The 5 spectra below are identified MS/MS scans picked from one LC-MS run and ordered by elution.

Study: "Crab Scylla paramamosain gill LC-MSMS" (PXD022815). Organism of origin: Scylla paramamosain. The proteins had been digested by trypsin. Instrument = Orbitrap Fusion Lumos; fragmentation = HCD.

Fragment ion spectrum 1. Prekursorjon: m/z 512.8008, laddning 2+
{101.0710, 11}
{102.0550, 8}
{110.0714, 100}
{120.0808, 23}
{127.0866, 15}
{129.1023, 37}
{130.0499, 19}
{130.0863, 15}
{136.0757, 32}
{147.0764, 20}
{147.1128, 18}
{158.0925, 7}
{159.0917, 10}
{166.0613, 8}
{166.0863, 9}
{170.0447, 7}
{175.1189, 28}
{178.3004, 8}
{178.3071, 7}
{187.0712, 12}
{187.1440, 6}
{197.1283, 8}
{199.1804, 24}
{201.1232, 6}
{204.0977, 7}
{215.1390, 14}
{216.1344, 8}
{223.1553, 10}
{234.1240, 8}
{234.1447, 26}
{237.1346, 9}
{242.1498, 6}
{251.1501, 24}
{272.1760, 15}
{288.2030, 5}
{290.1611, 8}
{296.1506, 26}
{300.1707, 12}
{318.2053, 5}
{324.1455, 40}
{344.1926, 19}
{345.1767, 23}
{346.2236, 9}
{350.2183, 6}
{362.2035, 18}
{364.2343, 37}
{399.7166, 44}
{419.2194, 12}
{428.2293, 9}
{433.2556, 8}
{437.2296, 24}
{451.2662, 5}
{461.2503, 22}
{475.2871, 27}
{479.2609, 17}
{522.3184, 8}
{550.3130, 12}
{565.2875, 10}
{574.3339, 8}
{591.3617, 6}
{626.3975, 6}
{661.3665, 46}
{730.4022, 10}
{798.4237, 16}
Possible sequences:
1. LLHWIQSK	almost certain, 99%
Bond coverage: 6 of 7
Source protein: Calponin-homology (CH) domain-containing protein (O3P69_012876, A0AAW0TUK1)
Residues: 166-173
Taxon: Scylla paramamosain
Stretches of unproven order: none
Assignments:
{101.0710, 11} (Q immonium)
{102.0550, 8} (unknown)
{110.0714, 100} (H immonium)
{120.0808, 23} (unknown)
{127.0866, 15} (unknown)
{129.1023, 37} (y1-18)
{130.0499, 19} (unknown)
{130.0863, 15} (y1-17)
{136.0757, 32} (unknown)
{147.0764, 20} (unknown)
{147.1128, 18} (y1)
{158.0925, 7} (unknown)
{159.0917, 10} (W immonium)
{166.0613, 8} (unknown)
{166.0863, 9} (unknown)
{170.0447, 7} (unknown)
{175.1189, 28} (unknown)
{178.3004, 8} (unknown)
{178.3071, 7} (unknown)
{187.0712, 12} (unknown)
{187.1440, 6} (unknown)
{197.1283, 8} (unknown)
{199.1804, 24} (a2)
{201.1232, 6} (unknown)
{204.0977, 7} (unknown)
{215.1390, 14} (unknown)
{216.1344, 8} (y2-18)
{223.1553, 10} (LH-28 internal)
{234.1240, 8} (unknown)
{234.1447, 26} (y2)
{237.1346, 9} (unknown)
{242.1498, 6} (IQ internal)
{251.1501, 24} (LH internal)
{272.1760, 15} (WI-28 internal)
{288.2030, 5} (unknown)
{290.1611, 8} (unknown)
{296.1506, 26} (HW-28 internal)
{300.1707, 12} (WI internal)
{318.2053, 5} (unknown)
{324.1455, 40} (HW internal)
{344.1926, 19} (y3-18)
{345.1767, 23} (y3-17)
{346.2236, 9} (b3-18)
{350.2183, 6} (unknown)
{362.2035, 18} (y3)
{364.2343, 37} (b3)
{399.7166, 44} (y6^2+)
{419.2194, 12} (unknown)
{428.2293, 9} (WIQ internal)
{433.2556, 8} (unknown)
{437.2296, 24} (LHW internal)
{451.2662, 5} (unknown)
{461.2503, 22} (unknown)
{475.2871, 27} (y4)
{479.2609, 17} (unknown)
{522.3184, 8} (a4)
{550.3130, 12} (b4)
{565.2875, 10} (HWIQ internal)
{574.3339, 8} (unknown)
{591.3617, 6} (unknown)
{626.3975, 6} (unknown)
{661.3665, 46} (y5)
{730.4022, 10} (unknown)
{798.4237, 16} (y6)

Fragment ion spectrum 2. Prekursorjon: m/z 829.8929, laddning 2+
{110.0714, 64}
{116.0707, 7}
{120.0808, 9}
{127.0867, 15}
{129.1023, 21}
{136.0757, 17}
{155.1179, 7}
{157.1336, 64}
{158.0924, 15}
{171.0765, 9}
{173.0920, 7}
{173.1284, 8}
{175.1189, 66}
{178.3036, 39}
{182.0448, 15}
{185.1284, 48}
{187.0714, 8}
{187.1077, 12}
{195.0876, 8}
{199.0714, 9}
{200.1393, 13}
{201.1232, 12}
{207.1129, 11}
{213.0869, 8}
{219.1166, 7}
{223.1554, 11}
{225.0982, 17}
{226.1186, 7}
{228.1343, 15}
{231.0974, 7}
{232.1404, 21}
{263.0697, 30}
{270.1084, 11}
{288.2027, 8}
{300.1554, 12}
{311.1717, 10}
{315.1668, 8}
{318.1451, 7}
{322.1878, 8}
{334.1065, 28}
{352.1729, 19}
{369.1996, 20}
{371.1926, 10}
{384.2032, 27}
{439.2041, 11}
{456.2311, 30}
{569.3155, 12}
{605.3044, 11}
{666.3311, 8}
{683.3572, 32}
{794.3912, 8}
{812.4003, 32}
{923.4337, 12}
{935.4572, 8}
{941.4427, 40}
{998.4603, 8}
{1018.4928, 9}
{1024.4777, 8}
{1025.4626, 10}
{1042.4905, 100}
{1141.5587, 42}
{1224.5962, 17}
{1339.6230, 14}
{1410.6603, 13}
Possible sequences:
1. ALADM(ox)VTEENLSHGR	almost certain, 99%
Bond coverage: 12 of 14
Source protein: Malic enzyme (O3P69_009374, A0AAW0SV84)
Residues: 519-533
Taxon: Scylla paramamosain
Stretches of unproven order: A1-L2, A3-D4
Assignments:
{110.0714, 64} (H immonium)
{116.0707, 7} (unknown)
{120.0808, 9} (unknown)
{127.0867, 15} (unknown)
{129.1023, 21} (unknown)
{136.0757, 17} (unknown)
{155.1179, 7} (unknown)
{157.1336, 64} (a2)
{158.0924, 15} (y1-17)
{171.0765, 9} (unknown)
{173.0920, 7} (unknown)
{173.1284, 8} (VT-28 internal)
{175.1189, 66} (y1)
{178.3036, 39} (unknown)
{182.0448, 15} (unknown)
{185.1284, 48} (b2)
{187.0714, 8} (AD internal)
{187.1077, 12} (unknown)
{195.0876, 8} (HG internal)
{199.0714, 9} (unknown)
{200.1393, 13} (NL-28 internal)
{201.1232, 12} (VT internal)
{207.1129, 11} (unknown)
{213.0869, 8} (TE-18 internal)
{219.1166, 7} (unknown)
{223.1554, 11} (unknown)
{225.0982, 17} (SH internal)
{226.1186, 7} (unknown)
{228.1343, 15} (NL internal)
{231.0974, 7} (TE internal)
{232.1404, 21} (y2)
{263.0697, 30} (DM(ox) internal)
{270.1084, 11} (unknown)
{288.2027, 8} (unknown)
{300.1554, 12} (LAD internal)
{311.1717, 10} (unknown)
{315.1668, 8} (NLS internal)
{318.1451, 7} (unknown)
{322.1878, 8} (unknown)
{334.1065, 28} (ADM(ox) internal)
{352.1729, 19} (y3-17)
{369.1996, 20} (y3)
{371.1926, 10} (b4)
{384.2032, 27} (unknown)
{439.2041, 11} (y4-17)
{456.2311, 30} (y4)
{569.3155, 12} (y5)
{605.3044, 11} (unknown)
{666.3311, 8} (y6-17)
{683.3572, 32} (y6)
{794.3912, 8} (y7-18)
{812.4003, 32} (y7)
{923.4337, 12} (y8-18)
{935.4572, 8} (unknown)
{941.4427, 40} (y8)
{998.4603, 8} (unknown)
{1018.4928, 9} (unknown)
{1024.4777, 8} (y9-18)
{1025.4626, 10} (y9-17)
{1042.4905, 100} (y9)
{1141.5587, 42} (y10)
{1224.5962, 17} (y11-64)
{1339.6230, 14} (y12-64)
{1410.6603, 13} (y13-64)

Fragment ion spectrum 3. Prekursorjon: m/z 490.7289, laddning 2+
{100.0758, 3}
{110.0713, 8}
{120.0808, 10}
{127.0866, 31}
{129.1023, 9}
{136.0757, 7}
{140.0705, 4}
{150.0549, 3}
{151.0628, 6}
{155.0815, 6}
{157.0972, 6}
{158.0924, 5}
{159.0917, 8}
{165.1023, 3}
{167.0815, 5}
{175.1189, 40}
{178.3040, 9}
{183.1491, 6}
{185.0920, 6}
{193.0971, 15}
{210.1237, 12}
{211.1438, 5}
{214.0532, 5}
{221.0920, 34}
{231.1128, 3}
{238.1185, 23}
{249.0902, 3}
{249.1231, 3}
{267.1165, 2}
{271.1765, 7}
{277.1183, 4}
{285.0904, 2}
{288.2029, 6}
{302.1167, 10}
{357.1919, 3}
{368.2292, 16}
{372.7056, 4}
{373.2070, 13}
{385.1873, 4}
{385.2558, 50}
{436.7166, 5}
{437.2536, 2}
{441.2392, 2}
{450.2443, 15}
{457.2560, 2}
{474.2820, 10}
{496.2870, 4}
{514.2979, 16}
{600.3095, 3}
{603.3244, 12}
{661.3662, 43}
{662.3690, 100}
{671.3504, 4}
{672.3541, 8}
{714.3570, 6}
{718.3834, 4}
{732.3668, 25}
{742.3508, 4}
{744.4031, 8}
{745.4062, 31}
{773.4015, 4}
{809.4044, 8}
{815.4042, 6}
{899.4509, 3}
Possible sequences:
1. TM(ox)EEWLR	almost certain, 99%
Bond coverage: 5 of 6
Source protein: Xylose isomerase (O3P69_002991, A0AAW0UMC4)
Residues: 160-166
Taxon: Scylla paramamosain
Stretches of unproven order: T1-M2
Assignments:
{100.0758, 3} (unknown)
{110.0713, 8} (unknown)
{120.0808, 10} (unknown)
{127.0866, 31} (unknown)
{129.1023, 9} (unknown)
{136.0757, 7} (unknown)
{140.0705, 4} (unknown)
{150.0549, 3} (unknown)
{151.0628, 6} (unknown)
{155.0815, 6} (unknown)
{157.0972, 6} (unknown)
{158.0924, 5} (y1-17)
{159.0917, 8} (W immonium)
{165.1023, 3} (unknown)
{167.0815, 5} (unknown)
{175.1189, 40} (y1)
{178.3040, 9} (unknown)
{183.1491, 6} (unknown)
{185.0920, 6} (b2-64)
{193.0971, 15} (unknown)
{210.1237, 12} (unknown)
{211.1438, 5} (unknown)
{214.0532, 5} (unknown)
{221.0920, 34} (unknown)
{231.1128, 3} (unknown)
{238.1185, 23} (unknown)
{249.0902, 3} (b2)
{249.1231, 3} (unknown)
{267.1165, 2} (unknown)
{271.1765, 7} (y2-17)
{277.1183, 4} (unknown)
{285.0904, 2} (unknown)
{288.2029, 6} (y2)
{302.1167, 10} (unknown)
{357.1919, 3} (unknown)
{368.2292, 16} (unknown)
{372.7056, 4} (unknown)
{373.2070, 13} (unknown)
{385.1873, 4} (unknown)
{385.2558, 50} (unknown)
{436.7166, 5} (unknown)
{437.2536, 2} (unknown)
{441.2392, 2} (unknown)
{450.2443, 15} (unknown)
{457.2560, 2} (y3-17)
{474.2820, 10} (y3)
{496.2870, 4} (unknown)
{514.2979, 16} (unknown)
{600.3095, 3} (unknown)
{603.3244, 12} (y4)
{661.3662, 43} (unknown)
{662.3690, 100} (unknown)
{671.3504, 4} (unknown)
{672.3541, 8} (unknown)
{714.3570, 6} (y5-18)
{718.3834, 4} (unknown)
{732.3668, 25} (y5)
{742.3508, 4} (unknown)
{744.4031, 8} (unknown)
{745.4062, 31} (unknown)
{773.4015, 4} (unknown)
{809.4044, 8} (unknown)
{815.4042, 6} (y6-64)
{899.4509, 3} (unknown)

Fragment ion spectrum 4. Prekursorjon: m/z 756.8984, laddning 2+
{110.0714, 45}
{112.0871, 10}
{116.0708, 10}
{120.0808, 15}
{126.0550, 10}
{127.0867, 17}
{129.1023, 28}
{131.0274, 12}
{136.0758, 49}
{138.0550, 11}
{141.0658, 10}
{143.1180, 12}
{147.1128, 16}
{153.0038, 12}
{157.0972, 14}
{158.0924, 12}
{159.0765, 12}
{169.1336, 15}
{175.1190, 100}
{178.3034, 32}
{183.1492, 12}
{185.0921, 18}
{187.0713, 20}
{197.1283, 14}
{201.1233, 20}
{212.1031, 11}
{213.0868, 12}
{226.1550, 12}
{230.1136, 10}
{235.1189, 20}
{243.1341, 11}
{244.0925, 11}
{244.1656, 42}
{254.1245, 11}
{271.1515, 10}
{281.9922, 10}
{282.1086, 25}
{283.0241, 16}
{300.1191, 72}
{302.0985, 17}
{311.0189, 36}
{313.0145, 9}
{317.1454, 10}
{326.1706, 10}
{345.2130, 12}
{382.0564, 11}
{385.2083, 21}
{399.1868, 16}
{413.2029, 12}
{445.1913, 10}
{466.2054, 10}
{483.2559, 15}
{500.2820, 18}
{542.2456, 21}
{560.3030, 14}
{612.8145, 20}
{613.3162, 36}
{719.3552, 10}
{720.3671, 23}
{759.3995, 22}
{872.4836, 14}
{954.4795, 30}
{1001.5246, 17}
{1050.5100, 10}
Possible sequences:
1. VPSDIEIAQSQTPK	highly likely, 90%
Bond coverage: 9 of 13
Source protein: C-1-tetrahydrofolate synthase, cytoplasmic (O3P69_012202, A0AAW0TC43)
Residues: 394-407
Taxon: Scylla paramamosain
Stretches of unproven order: V1-P2, S3-D4, A8-Q9, S10-Q11
Assignments:
{110.0714, 45} (unknown)
{112.0871, 10} (unknown)
{116.0708, 10} (unknown)
{120.0808, 15} (unknown)
{126.0550, 10} (unknown)
{127.0867, 17} (unknown)
{129.1023, 28} (y1-18)
{131.0274, 12} (unknown)
{136.0758, 49} (unknown)
{138.0550, 11} (unknown)
{141.0658, 10} (unknown)
{143.1180, 12} (unknown)
{147.1128, 16} (y1)
{153.0038, 12} (unknown)
{157.0972, 14} (unknown)
{158.0924, 12} (unknown)
{159.0765, 12} (unknown)
{169.1336, 15} (a2)
{175.1190, 100} (unknown)
{178.3034, 32} (unknown)
{183.1492, 12} (unknown)
{185.0921, 18} (unknown)
{187.0713, 20} (unknown)
{197.1283, 14} (b2)
{201.1233, 20} (unknown)
{212.1031, 11} (unknown)
{213.0868, 12} (unknown)
{226.1550, 12} (y2-18)
{230.1136, 10} (unknown)
{235.1189, 20} (unknown)
{243.1341, 11} (unknown)
{244.0925, 11} (unknown)
{244.1656, 42} (y2)
{254.1245, 11} (unknown)
{271.1515, 10} (unknown)
{281.9922, 10} (unknown)
{282.1086, 25} (unknown)
{283.0241, 16} (unknown)
{300.1191, 72} (unknown)
{302.0985, 17} (unknown)
{311.0189, 36} (unknown)
{313.0145, 9} (unknown)
{317.1454, 10} (unknown)
{326.1706, 10} (unknown)
{345.2130, 12} (y3)
{382.0564, 11} (unknown)
{385.2083, 21} (unknown)
{399.1868, 16} (b4)
{413.2029, 12} (unknown)
{445.1913, 10} (unknown)
{466.2054, 10} (unknown)
{483.2559, 15} (unknown)
{500.2820, 18} (unknown)
{542.2456, 21} (unknown)
{560.3030, 14} (y5)
{612.8145, 20} (unknown)
{613.3162, 36} (unknown)
{719.3552, 10} (unknown)
{720.3671, 23} (unknown)
{759.3995, 22} (y7)
{872.4836, 14} (y8)
{954.4795, 30} (unknown)
{1001.5246, 17} (y9)
{1050.5100, 10} (unknown)

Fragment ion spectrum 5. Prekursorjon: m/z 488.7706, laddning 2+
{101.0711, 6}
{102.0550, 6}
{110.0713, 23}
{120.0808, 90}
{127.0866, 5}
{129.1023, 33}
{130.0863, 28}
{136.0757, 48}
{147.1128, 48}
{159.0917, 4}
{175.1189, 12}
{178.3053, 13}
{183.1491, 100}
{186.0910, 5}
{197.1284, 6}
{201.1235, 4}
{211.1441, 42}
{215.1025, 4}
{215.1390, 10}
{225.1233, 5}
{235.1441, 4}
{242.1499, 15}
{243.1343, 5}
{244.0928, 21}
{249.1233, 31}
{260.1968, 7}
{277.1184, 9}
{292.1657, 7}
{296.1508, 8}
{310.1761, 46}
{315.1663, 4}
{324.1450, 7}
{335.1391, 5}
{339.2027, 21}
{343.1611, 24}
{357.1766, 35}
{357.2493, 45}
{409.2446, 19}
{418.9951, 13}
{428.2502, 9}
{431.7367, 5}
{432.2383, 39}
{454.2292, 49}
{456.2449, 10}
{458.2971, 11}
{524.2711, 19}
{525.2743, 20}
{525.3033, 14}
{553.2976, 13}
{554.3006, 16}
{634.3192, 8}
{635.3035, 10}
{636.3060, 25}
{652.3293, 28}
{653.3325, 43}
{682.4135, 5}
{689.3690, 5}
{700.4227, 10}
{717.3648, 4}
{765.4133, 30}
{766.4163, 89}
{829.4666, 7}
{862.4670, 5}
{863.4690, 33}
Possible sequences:
1. FEELTPIK	almost certain, 99%
Bond coverage: 6 of 7
Source protein: Glutathione S-transferase (O3P69_015241, A0AAW0T3I6)
Residues: 187-194
Taxon: Scylla paramamosain
Stretches of unproven order: E3-L4
Assignments:
{101.0711, 6} (unknown)
{102.0550, 6} (E immonium)
{110.0713, 23} (unknown)
{120.0808, 90} (F immonium)
{127.0866, 5} (unknown)
{129.1023, 33} (y1-18)
{130.0863, 28} (y1-17)
{136.0757, 48} (unknown)
{147.1128, 48} (y1)
{159.0917, 4} (unknown)
{175.1189, 12} (unknown)
{178.3053, 13} (unknown)
{183.1491, 100} (unknown)
{186.0910, 5} (unknown)
{197.1284, 6} (unknown)
{201.1235, 4} (unknown)
{211.1441, 42} (unknown)
{215.1025, 4} (unknown)
{215.1390, 10} (unknown)
{225.1233, 5} (unknown)
{235.1441, 4} (unknown)
{242.1499, 15} (unknown)
{243.1343, 5} (unknown)
{244.0928, 21} (unknown)
{249.1233, 31} (a2)
{260.1968, 7} (y2)
{277.1184, 9} (b2)
{292.1657, 7} (unknown)
{296.1508, 8} (unknown)
{310.1761, 46} (unknown)
{315.1663, 4} (unknown)
{324.1450, 7} (unknown)
{335.1391, 5} (unknown)
{339.2027, 21} (unknown)
{343.1611, 24} (unknown)
{357.1766, 35} (unknown)
{357.2493, 45} (y3)
{409.2446, 19} (unknown)
{418.9951, 13} (unknown)
{428.2502, 9} (unknown)
{431.7367, 5} (unknown)
{432.2383, 39} (unknown)
{454.2292, 49} (unknown)
{456.2449, 10} (unknown)
{458.2971, 11} (y4)
{524.2711, 19} (unknown)
{525.2743, 20} (unknown)
{525.3033, 14} (unknown)
{553.2976, 13} (unknown)
{554.3006, 16} (unknown)
{634.3192, 8} (unknown)
{635.3035, 10} (unknown)
{636.3060, 25} (unknown)
{652.3293, 28} (unknown)
{653.3325, 43} (unknown)
{682.4135, 5} (y6-18)
{689.3690, 5} (unknown)
{700.4227, 10} (y6)
{717.3648, 4} (unknown)
{765.4133, 30} (unknown)
{766.4163, 89} (unknown)
{829.4666, 7} (y7)
{862.4670, 5} (unknown)
{863.4690, 33} (unknown)